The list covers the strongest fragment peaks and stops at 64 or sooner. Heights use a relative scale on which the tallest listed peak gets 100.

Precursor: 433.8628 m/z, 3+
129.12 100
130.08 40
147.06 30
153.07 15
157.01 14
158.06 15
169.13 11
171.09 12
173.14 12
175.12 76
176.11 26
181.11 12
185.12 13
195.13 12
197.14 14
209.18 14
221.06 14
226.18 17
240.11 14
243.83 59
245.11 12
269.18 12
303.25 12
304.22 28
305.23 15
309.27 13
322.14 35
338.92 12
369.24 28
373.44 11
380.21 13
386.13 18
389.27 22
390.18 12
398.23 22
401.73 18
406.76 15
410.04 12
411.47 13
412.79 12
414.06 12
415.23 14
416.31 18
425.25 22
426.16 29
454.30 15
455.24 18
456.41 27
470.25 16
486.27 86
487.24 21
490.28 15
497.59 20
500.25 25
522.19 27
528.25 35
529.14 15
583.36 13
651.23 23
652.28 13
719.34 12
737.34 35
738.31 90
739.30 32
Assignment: GSPM[Oxidation]SSGGHPVDR
Confidence: 98%
Competing matches: none
Theoretical neutral mass: 1298.5673 Da
Precursor mass error: -0.6 ppm
Intensity explained: 26%
Backbone bonds with an ion: 4 of 12
From protein: Uncharacterized protein FLJ45252 homolog (Q6PIU9)
Fragment annotation:
y4+: 486.27
y1+: 175.12
y4++: 243.83
y7+: 737.34
y7++: 369.24
y9++ or b10++: 456.41
y3+ or b4+: 389.27
y4+ 13C: 487.24
y1-NH3+: 158.06
y8++: 412.79

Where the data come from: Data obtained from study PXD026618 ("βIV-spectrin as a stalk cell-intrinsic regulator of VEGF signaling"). Sample origin: Mus musculus. The sample: material: endothelial cells. The mass spectrometer used for acquisition was Orbitrap Fusion Lumos. Fragment masses are of low resolution, good to about 0.5 m/z.